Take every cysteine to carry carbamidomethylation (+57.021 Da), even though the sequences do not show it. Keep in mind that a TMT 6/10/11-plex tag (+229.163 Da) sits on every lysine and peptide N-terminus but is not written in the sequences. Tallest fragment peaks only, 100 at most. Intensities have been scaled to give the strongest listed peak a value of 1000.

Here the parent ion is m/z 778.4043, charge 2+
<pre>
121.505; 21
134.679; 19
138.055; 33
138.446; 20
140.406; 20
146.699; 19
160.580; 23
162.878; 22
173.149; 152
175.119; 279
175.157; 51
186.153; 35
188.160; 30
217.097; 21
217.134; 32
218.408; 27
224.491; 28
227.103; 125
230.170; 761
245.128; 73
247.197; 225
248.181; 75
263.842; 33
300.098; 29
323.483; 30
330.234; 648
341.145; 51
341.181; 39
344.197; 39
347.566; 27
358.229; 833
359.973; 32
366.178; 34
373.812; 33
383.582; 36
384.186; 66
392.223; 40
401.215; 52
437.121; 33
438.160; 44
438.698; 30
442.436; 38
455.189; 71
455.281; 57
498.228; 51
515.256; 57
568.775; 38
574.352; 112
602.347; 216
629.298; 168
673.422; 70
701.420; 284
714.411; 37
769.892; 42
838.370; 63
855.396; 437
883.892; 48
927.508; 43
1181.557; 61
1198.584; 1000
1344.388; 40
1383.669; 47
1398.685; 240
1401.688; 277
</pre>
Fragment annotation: y1+ at 175.12, int PF-CO at 217.13, int PE at 227.10, intact tag at 230.17, int PF at 245.13, a1+ at 330.23, int PEN at 341.15, int PFV at 344.20, b1+ at 358.23, y3-NH3+ at 384.19, y3+ at 401.22, int PENN at 455.19, b2+ at 455.28, y4-NH3+ at 498.23, y4+ at 515.26, a3+ at 574.35, b3+ at 602.35, y5+ at 629.30, a4+ at 673.42, b4+ at 701.42, parent-NH3++ at 769.89, y7-NH3+ at 838.37, y7+ at 855.40, b6+ at 927.51, y10-NH3+ at 1181.56, y10+ at 1198.58
Peptide: QPFVPENNPER (prob. 0.99)
Calculated monoisotopic mass: 1554.7993 Da
Precursor error: -3.4 ppm
Intensity explained: 74%
Bond coverage: 8 of 10
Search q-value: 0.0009
From protein: Surfeit locus protein 1 (SURF1, Q15526)
Protein positions: 214-224
Organism: Homo sapiens
Residues the ladder does not order: P5-E6, P9-E10

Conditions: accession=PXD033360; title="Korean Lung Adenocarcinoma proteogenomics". Species sampled: Homo sapiens. Experimental condition: material: lung tissue; clinical group: never-smoker lung adenocarcinoma without EGFR or ALK alteration; extract: tryptic peptides, high-pH reversed-phase fraction, global proteome; fraction: 8. enzyme=trypsin. These are HCD spectra acquired on Q Exactive.